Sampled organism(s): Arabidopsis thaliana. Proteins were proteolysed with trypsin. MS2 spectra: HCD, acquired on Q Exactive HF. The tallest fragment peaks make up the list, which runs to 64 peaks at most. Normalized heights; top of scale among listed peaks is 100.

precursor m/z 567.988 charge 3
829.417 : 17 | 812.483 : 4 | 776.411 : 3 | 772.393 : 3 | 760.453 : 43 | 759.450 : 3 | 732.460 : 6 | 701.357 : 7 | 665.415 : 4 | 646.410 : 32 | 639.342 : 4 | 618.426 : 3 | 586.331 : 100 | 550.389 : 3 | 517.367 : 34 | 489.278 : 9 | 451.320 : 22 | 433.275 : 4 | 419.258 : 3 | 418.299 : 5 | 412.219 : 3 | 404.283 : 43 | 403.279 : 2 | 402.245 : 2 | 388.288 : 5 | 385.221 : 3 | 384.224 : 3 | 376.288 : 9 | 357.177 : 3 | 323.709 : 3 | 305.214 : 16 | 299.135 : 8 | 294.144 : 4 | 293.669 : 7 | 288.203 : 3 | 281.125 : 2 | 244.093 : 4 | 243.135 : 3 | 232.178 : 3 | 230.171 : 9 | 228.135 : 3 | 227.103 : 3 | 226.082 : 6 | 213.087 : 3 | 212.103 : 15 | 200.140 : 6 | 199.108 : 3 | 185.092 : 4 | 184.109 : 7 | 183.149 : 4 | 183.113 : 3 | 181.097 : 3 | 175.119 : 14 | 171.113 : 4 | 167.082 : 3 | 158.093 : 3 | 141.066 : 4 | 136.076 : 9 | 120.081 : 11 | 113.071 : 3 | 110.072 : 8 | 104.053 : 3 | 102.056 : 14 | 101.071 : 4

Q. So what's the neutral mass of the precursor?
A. 1700.942 Da [(m/z − 1.00728) × 3].

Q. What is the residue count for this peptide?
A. It contains 13 residues.

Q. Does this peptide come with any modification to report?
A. Yes. To report: a TMTpro tag on the N-terminus.

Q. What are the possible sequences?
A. (tmtpro)-VLENLGADPSNIR
Estimated confidence: confident, 99%

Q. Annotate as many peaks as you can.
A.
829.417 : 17 y8 | 812.483 : 4 unassigned | 776.411 : 3 unassigned | 772.393 : 3 y7 | 760.453 : 43 b4 | 759.450 : 3 unassigned | 732.460 : 6 a4 | 701.357 : 7 y6 | 665.415 : 4 unassigned | 646.410 : 32 b3 | 639.342 : 4 unassigned | 618.426 : 3 unassigned | 586.331 : 100 y5 | 550.389 : 3 unassigned | 517.367 : 34 b2 | 489.278 : 9 y4 | 451.320 : 22 unassigned | 433.275 : 4 unassigned | 419.258 : 3 unassigned | 418.299 : 5 unassigned | 412.219 : 3 internal PSNI | 404.283 : 43 b1 | 403.279 : 2 unassigned | 402.245 : 2 y3 | 388.288 : 5 unassigned | 385.221 : 3 y3-NH3 | 384.224 : 3 unassigned | 376.288 : 9 a1 | 357.177 : 3 internal LEN | 323.709 : 3 unassigned | 305.214 : 16 cleaved tag | 299.135 : 8 internal PSN | 294.144 : 4 unassigned | 293.669 : 7 y5^2 | 288.203 : 3 y2 | 281.125 : 2 internal PSN-H2O | 244.093 : 4 internal EN | 243.135 : 3 internal LE | 232.178 : 3 unassigned | 230.171 : 9 unassigned | 228.135 : 3 internal NL | 227.103 : 3 unassigned | 226.082 : 6 internal EN-H2O | 213.087 : 3 internal DP | 212.103 : 15 unassigned | 200.140 : 6 internal NL-CO | 199.108 : 3 unassigned | 185.092 : 4 internal PS | 184.109 : 7 unassigned | 183.149 : 4 unassigned | 183.113 : 3 unassigned | 181.097 : 3 unassigned | 175.119 : 14 y1 | 171.113 : 4 internal LG | 167.082 : 3 internal PS-H2O | 158.093 : 3 y1-NH3 | 141.066 : 4 unassigned | 136.076 : 9 unassigned | 120.081 : 11 unassigned | 113.071 : 3 unassigned | 110.072 : 8 unassigned | 104.053 : 3 unassigned | 102.056 : 14 immonium E | 101.071 : 4 unassigned

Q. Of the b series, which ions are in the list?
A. b1, b2, b3 and b4.